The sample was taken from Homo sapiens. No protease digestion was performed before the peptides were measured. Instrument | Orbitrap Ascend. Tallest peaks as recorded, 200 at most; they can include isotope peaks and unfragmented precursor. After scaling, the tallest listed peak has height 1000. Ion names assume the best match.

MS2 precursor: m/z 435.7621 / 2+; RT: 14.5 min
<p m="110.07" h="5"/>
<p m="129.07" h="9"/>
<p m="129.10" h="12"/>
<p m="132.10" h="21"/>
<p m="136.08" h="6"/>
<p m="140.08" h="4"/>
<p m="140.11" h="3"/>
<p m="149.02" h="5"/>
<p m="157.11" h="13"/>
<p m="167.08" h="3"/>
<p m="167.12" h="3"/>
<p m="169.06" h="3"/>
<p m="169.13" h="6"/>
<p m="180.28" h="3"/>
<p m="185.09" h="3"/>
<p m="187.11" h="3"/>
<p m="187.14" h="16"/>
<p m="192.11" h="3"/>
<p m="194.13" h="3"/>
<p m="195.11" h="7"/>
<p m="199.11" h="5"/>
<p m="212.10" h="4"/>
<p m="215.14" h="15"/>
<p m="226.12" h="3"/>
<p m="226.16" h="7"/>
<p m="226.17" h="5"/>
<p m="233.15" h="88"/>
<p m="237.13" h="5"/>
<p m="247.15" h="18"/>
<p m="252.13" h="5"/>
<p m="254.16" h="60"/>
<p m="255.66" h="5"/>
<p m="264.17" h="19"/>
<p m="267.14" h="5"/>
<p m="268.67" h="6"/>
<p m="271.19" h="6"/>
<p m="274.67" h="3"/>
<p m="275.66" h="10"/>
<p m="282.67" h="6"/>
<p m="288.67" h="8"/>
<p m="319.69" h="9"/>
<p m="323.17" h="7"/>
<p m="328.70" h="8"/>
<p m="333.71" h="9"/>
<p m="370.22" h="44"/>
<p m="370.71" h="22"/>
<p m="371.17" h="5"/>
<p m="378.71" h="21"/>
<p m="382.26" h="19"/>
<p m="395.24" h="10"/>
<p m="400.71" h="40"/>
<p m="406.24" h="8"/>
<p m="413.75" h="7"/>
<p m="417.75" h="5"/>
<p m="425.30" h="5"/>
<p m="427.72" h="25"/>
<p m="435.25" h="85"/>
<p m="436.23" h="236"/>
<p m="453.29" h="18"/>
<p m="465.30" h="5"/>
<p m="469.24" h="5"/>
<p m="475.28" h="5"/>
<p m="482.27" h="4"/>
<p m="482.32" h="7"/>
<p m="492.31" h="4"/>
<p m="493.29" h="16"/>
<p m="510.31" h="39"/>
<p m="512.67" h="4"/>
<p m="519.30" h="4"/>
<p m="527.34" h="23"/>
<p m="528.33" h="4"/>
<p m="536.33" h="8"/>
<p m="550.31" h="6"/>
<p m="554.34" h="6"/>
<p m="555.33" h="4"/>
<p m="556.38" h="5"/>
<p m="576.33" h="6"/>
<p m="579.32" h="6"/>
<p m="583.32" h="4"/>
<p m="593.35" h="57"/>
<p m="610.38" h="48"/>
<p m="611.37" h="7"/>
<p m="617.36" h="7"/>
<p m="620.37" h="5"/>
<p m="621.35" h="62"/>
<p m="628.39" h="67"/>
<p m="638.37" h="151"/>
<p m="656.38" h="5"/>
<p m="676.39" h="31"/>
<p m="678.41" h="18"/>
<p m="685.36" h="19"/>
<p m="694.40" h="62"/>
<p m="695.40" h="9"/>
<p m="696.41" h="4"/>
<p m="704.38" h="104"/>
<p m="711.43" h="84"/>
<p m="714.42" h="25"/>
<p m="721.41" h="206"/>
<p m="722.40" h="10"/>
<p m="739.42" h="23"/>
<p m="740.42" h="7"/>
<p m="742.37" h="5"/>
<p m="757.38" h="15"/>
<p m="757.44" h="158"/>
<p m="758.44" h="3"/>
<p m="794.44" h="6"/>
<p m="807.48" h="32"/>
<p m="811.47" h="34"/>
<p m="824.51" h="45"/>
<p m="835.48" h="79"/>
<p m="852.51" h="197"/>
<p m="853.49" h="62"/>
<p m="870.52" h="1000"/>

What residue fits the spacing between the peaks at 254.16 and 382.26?
Gap of 128.10 observed, consistent with residue mass 128.09 for lysine (K).

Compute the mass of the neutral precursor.
With 1.00728 as the proton mass, (m/z − 1.00728) × 2 = 869.510 Da.

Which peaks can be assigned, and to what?
132.10 is y1 +L; 233.15 is y2 +T; 617.36 is y6; 714.42 is y7 +P; 254.16 is b2 +RP; 382.26 is b3 +K; 453.29 is b4 +A; 510.31 is b5 +G; 255.66 is b5^2; 638.37 is b6 +Q; 319.69 is b6^2; 739.42 is b7 +T; 370.22 is b7^2; 215.14 is y2-H2O; 237.13 is b2-NH3; 492.31 is b5-H2O; 493.29 is b5-NH3; 247.15 is b5-NH3^2; 620.37 is b6-H2O; 621.35 is b6-NH3; 721.41 is b7-H2O; 226.17 is a2; 425.30 is a4; 482.32 is a5; 610.38 is a6; 711.43 is a7; 870.52 is precursor; 482.27 is int. PKAGQ; 583.32 is int. PKAGQT

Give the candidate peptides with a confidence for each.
{"RPKAGQTL": "confident, 99%"}

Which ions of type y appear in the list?
y1, y2, y6 and y7.